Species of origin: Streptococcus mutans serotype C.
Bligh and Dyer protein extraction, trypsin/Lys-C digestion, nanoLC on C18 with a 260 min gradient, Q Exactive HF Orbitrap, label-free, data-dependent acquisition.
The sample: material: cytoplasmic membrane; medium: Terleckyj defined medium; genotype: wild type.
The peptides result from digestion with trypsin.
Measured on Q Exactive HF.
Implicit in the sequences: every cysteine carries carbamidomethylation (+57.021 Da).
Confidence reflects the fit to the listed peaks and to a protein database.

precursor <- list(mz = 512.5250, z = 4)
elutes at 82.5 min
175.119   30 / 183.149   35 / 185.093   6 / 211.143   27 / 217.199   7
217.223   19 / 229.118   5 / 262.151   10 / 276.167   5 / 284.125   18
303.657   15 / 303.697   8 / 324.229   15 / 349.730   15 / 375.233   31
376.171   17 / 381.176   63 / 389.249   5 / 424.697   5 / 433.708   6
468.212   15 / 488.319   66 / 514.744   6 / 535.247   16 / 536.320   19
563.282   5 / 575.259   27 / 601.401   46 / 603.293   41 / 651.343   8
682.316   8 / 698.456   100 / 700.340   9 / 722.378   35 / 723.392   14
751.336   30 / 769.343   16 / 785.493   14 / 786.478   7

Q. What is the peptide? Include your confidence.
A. HM(ox)HLFSPPADLSPLILSR
Estimated confidence: 99%
Close rivals: none

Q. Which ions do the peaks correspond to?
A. 175.119 y1, 183.149 internal-PL-CO, 185.093 internal-SP, 211.143 internal-PL, 229.118 internal-DL, 262.151 y2, 284.125 internal-PAD, 324.229 internal-PLI, 349.730 y6 2+, 375.233 y3, 376.171 b6-H2O 2+, 381.176 internal-PPAD, 424.697 b7-H2O 2+, 433.708 b7 2+, 488.319 y4, 535.247 b4, 575.259 b10 2+, 601.401 y5, 682.316 b5, 698.456 y6, 751.336 b6-H2O, 769.343 b6, 785.493 y7

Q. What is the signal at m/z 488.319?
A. It is y4 at m/z 488.319: the last 4 residues (ILSR), charge 1+.

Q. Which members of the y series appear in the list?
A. y1, y2, y3, y4, y5, y6 and y7.

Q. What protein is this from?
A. SMU.243 protein (SMU.243, A0A8F5LSD7), residues 286 to 303; the same sequence is also encoded elsewhere (other genes: 1).